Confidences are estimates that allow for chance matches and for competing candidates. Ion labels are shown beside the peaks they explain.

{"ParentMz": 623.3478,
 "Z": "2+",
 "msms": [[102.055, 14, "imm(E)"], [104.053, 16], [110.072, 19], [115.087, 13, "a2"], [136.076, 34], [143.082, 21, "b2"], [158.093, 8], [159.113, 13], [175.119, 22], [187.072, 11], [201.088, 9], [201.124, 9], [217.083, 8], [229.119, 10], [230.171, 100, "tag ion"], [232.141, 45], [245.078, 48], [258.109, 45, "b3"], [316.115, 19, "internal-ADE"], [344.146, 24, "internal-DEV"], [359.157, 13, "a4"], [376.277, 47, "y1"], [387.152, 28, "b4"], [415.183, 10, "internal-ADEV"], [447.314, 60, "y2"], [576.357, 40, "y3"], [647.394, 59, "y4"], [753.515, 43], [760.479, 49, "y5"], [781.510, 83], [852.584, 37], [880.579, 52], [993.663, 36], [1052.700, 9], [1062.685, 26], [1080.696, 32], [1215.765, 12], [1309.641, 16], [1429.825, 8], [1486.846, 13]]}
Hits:
#1 AADEVLAEAK[+229.1629] | 99%
PTMs: a TMT 6/10/11-plex tag on K10; Precursor mass error: -0.4 ppm; Explained intensity: 47%; Bonds covered: 8 of 9; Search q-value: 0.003; Source protein: Parafibromin (CDC73, Q6P1J9); Residues: 127-136; Protein's organism: Homo sapiens

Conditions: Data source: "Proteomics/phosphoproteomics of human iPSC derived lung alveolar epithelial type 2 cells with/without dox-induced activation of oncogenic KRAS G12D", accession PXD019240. Material from Homo sapiens was analysed. Sample conditions: strain: iPSC line with NKX2-1 GFP and SFTPC tdTomato reporters; material: iPSC-derived alveolar epithelial type 2 cells; genotype: doxycycline-inducible KRAS G12D in AAVS1; extract: whole proteome; tmt mix: doxycycline vs vehicle. Proteins were subjected to digestion with trypsin. Mass spectrometer used: Q Exactive HF-X. Peaks come from MaxQuant's processed lists, in which most multiply charged fragments are given as 1+.